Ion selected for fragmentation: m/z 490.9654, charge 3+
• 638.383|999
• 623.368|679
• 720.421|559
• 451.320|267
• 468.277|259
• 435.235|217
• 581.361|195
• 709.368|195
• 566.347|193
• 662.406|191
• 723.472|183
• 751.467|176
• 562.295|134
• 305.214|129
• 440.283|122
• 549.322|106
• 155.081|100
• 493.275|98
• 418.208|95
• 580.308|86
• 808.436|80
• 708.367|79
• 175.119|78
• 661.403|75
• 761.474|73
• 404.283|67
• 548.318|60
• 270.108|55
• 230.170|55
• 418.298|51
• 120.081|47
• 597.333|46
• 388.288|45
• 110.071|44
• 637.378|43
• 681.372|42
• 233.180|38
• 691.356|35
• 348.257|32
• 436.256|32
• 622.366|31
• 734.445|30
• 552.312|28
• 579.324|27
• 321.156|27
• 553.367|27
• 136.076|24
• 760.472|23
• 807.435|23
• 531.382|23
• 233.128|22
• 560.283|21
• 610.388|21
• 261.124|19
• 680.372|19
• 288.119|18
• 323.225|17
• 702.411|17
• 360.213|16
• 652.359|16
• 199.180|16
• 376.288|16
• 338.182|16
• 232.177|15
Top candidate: (tmtpro)-YLGIPGDK(tmtpro) (0.99)
Mods: a TMTpro tag on the N-terminus and a TMTpro tag on K8
Theoretical neutral mass: 1469.8739 Da
Explained intensity: 63%
Cleavages seen: 7 of 7
Stretches of unproven order: none
Fragment ions: 451.32 (y1) | 566.35 (y2) | 623.37 (y3) | 720.42 (y4) | 468.28 (b1) | 581.36 (b2) | 638.38 (b3) | 751.47 (b4) | 549.32 (y2-NH3) | 702.41 (y4-H2O) | 440.28 (a1) | 553.37 (a2) | 610.39 (a3) | 723.47 (a4) | 155.08 (internal-PG) | 270.11 (internal-PGD) | 136.08 (immonium Y) | 305.21 (whole tag)

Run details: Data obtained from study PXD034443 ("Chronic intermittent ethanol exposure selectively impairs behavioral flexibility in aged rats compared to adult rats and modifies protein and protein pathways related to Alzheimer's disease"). The sample derives from Rattus norvegicus. Experimental condition: material: hippocampus; time: aged (70 weeks old at start); tmt mix: ethanol gavage and water gavage rats; fraction: 11. The sample was digested using trypsin. Instrument for these spectra: Q Exactive HF.